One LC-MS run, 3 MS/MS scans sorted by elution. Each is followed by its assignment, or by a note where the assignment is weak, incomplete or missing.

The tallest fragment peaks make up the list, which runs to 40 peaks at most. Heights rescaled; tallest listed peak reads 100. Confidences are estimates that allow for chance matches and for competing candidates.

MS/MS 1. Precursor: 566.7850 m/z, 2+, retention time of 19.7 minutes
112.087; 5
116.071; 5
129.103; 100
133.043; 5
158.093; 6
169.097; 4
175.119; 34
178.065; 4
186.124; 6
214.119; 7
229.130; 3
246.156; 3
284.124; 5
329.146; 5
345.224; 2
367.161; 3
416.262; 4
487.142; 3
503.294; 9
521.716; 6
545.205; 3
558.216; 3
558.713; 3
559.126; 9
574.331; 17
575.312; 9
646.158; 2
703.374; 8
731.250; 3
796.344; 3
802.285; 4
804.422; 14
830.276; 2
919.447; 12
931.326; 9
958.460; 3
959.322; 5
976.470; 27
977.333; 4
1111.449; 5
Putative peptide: [Carbamidomethyl]-VGDTEASAVAR
Confidence: 85%
Formula: C45H77N15O19 | Precursor mass error: +3.0 ppm | Cleavages seen: 10 of 10 | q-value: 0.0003 | Observed mass: 1131.555 Da
Identified fragments: 175.119 = y1, 246.156 = y2, 345.224 = y3, 416.262 = y4, 503.294 = y5, 574.331 = y6, 703.374 = y7, 804.422 = y8, 919.447 = y9, 976.470 = y10, 214.119 = b2, 329.146 = b3, 158.093 = y1-NH3, 229.130 = y2-NH3, 129.103 = a1, 186.124 = a2, 112.087 = imm. R-NH3

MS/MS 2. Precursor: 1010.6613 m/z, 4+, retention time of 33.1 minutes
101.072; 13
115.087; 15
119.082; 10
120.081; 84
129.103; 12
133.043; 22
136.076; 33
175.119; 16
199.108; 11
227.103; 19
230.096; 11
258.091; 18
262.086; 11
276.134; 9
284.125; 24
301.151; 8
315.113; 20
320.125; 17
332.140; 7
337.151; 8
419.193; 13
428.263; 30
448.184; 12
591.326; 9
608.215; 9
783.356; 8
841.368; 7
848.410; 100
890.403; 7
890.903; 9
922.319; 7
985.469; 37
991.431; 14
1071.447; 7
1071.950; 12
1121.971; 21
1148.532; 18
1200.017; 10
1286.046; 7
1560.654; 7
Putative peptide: DGFQC[Carbamidomethyl]GPC[Carbamidomethyl]PEGYTGN[Deamidated]GVTC[Carbamidomethyl]SDVDEC[Carbamidomethyl]KYHPC[Carbamidomethyl]YPGVR
Confidence: 95%
Formula: C168H243N47O60S5 | Precursor mass error: +3.7 ppm | Cleavages seen: 17 of 34 | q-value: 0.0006 | Observed mass: 4038.616 Da
Identified fragments: 175.119 = y1, 428.263 = y4, 591.326 = y5, 848.410 = y7, 985.469 = y8, 1148.532 = y9, 783.356 = y12++, 890.403 = y14++, 991.431 = y16++, 1071.447 = y17++, 1121.971 = y18++, 1200.017 = y20++, 1286.046 = y22++, 320.125 = b3, 448.184 = b4, 608.215 = b5, 922.319 = b8, 199.108 = PE-CO internal, 227.103 = PE internal, 230.096 = PC[Carbamidomethyl]-CO internal, 258.091 = PC[Carbamidomethyl] internal, 262.086 = TC[Carbamidomethyl] internal, 276.134 = FQ internal, 284.125 = PEG internal, 315.113 = C[Carbamidomethyl]GP internal, 101.072 = imm. Q, 120.081 = imm. F, 133.043 = imm. C(cam), 136.076 = imm. Y, 890.903 = y14++ isotope, 1071.950 = y17++ isotope

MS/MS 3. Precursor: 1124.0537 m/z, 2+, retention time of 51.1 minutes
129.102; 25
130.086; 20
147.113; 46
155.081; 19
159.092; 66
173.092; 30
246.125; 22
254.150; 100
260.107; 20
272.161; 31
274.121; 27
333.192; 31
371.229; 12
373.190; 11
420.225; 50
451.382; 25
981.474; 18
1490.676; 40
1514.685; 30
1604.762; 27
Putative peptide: ATVVC[Carbamidomethyl]LISDFSPSDLTVSWK, carrying a sodium ion in place of a proton (+21.982 Da) at an undetermined site
Confidence: 40%
Observed mass: 2246.093 Da
Identified fragments: 147.113 = y1, 333.192 = y2, 420.225 = y3, 1490.676 = y13, 173.092 = b2, 272.161 = b3, 371.229 = b4, 981.474 = b9, 1514.685 = b14, 129.102 = y1-H2O, 130.086 = y1-NH3, 155.081 = b2-H2O, 254.150 = b3-H2O, 246.125 = C[Carbamidomethyl]L-CO internal, 260.107 = VC[Carbamidomethyl] internal, 274.121 = C[Carbamidomethyl]L internal, 373.190 = VC[Carbamidomethyl]L internal, 159.092 = imm. W

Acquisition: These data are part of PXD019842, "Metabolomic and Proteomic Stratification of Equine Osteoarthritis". organism=Equus caballus. Synovial fluid treated with hyaluronidase and filtered; native or ProteoMiner-depleted; trypsin (plus Lys-C for depleted) digestion; nanoLC Q Exactive, 60, 90 or 120 min gradients. Sample details: material: synovial fluid; extract: native (no depletion). Proteins were cut into peptides with trypsin. Recorded on Q Exactive.